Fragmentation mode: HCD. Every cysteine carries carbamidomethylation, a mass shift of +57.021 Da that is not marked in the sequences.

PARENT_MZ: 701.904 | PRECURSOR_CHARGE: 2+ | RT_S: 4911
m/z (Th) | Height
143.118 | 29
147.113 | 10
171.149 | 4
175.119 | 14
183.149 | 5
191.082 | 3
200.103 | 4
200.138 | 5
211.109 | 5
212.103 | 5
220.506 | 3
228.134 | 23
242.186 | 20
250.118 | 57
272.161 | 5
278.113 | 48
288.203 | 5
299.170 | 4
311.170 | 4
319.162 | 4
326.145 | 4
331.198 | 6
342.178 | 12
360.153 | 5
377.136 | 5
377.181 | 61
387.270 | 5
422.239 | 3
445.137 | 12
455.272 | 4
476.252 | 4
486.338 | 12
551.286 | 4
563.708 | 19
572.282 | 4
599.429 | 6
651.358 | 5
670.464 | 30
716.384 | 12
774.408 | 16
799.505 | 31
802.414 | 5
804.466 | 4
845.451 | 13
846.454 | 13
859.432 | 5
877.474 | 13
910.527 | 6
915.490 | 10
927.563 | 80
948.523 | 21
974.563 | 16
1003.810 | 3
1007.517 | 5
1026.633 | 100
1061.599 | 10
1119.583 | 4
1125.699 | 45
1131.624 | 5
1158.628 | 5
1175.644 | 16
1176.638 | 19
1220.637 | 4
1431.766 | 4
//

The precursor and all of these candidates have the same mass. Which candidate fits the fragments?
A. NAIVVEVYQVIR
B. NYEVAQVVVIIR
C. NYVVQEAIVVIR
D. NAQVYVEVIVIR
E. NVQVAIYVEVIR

Answer C: NYVVQEAIVVIR. b and y ion matches: 4 for A, 5 for B, 13 for C, 4 for D and 4 for E.

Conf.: 99%
Labelled peaks:
175.119 → y1
200.138 → internal VQ-CO
228.134 → internal VQ
250.118 → a2
278.113 → b2
288.203 → y2
360.153 → b3-NH3
377.181 → b3
387.270 → y3
476.252 → b4
486.338 → y4
599.429 → y5
670.464 → y6
799.505 → y7
910.527 → y8-NH3
927.563 → y8
1026.633 → y9
1125.699 → y10